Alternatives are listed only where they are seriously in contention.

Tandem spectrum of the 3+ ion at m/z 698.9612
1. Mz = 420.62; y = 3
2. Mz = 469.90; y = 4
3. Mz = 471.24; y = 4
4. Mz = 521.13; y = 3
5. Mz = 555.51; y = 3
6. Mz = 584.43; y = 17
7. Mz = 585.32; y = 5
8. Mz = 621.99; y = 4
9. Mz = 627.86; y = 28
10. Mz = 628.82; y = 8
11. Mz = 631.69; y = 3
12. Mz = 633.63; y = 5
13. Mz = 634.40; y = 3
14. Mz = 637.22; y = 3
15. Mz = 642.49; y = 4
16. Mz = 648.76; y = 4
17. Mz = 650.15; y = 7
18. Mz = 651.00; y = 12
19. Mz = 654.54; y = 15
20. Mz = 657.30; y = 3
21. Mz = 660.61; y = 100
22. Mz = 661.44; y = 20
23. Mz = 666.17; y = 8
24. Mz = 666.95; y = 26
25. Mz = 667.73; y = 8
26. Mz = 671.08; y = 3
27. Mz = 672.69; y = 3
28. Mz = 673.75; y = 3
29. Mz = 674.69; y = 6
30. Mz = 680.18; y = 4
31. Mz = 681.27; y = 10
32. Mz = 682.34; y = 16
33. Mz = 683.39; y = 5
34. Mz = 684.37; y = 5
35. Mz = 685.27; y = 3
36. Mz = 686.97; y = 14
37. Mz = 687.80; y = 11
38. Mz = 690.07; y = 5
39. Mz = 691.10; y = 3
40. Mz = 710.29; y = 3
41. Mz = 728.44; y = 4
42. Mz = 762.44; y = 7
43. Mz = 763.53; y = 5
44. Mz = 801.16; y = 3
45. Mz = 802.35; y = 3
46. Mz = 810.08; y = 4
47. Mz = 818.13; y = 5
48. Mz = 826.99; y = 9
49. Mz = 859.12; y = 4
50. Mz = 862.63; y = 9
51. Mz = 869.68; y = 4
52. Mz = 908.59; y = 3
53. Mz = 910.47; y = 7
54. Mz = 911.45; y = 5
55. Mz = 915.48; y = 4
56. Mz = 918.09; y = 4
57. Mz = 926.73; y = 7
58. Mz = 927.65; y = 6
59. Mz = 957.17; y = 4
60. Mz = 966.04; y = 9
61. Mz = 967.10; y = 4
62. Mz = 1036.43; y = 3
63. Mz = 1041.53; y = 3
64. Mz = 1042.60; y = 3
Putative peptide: ELEAERSLMS[Phospho]S[Phospho]PEDLTK, 0.35 or ELEAERSLMSS[Phospho]PEDLT[Phospho]K, 0.35 or ELEAERSLMS[Phospho]SPEDLT[Phospho]K, 0.25
Same sequence; the site is what is uncertain.
From protein: Microtubule-associated protein 1B (Map1b, P14873) | Location: 819-835 | Organism: Mus musculus | Neutral mass: 2093.862 Da
Peak identities, taking the likeliest candidate: 584.43 y9^2+, 728.44 b6, 826.99 y13^2+, 862.63 y14^2+, 966.04 b16-H2O^2+, 1036.43 y8

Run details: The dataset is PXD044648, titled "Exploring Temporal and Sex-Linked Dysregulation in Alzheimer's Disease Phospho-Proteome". This sample is of Mus musculus origin. Sample details: material: hippocampus; time: 9 months of age; extract: TiO2-enriched phosphopeptides. enzyme=trypsin. Setup: LTQ Orbitrap Elite, CID. Fragment masses are of low resolution, good to about 0.5 m/z.